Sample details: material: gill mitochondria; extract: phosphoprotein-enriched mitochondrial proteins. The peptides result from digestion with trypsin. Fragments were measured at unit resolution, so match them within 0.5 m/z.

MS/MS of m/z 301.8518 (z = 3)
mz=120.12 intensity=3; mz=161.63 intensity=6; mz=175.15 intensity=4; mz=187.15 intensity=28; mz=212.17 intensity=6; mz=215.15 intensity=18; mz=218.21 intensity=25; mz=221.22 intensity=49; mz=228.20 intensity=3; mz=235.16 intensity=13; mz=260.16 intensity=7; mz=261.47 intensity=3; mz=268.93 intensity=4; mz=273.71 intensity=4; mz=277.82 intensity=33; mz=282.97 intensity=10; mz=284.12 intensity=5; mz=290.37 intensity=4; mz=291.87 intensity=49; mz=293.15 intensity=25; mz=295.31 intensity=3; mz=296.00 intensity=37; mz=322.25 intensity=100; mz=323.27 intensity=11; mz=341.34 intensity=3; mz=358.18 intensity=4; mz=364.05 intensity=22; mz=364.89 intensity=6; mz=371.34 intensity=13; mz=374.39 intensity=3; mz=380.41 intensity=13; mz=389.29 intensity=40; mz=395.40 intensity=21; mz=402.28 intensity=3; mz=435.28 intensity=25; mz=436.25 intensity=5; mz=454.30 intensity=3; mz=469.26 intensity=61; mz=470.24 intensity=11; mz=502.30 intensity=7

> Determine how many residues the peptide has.
A total of 8 residues.

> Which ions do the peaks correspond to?
120.12 (immonium F) | 175.15 (y1) | 218.21 (y3^2) | 235.16 (b5^2) | 282.97 (b6-H2O^2 or y7^3) | 291.87 (b6^2) | 296.00 (precursor-H2O^3) | 322.25 (y2) | 380.41 (y6^2) | 435.28 (y3) | 436.25 (y3+i) | 469.26 (b5) | 470.24 (b5+i)

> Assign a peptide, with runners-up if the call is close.
1. GSKPVIFR	almost certain

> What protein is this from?
Uncharacterized protein (A0A8W8IC03), residues 59 to 66 (not unique: other genes encoding it, 1).

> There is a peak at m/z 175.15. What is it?
At m/z 175.15 the ion is y1, which denotes the last residue (R), charge 1+.

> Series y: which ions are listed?
y1, y2, y3 and y6.

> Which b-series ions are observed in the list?
b5 and b6.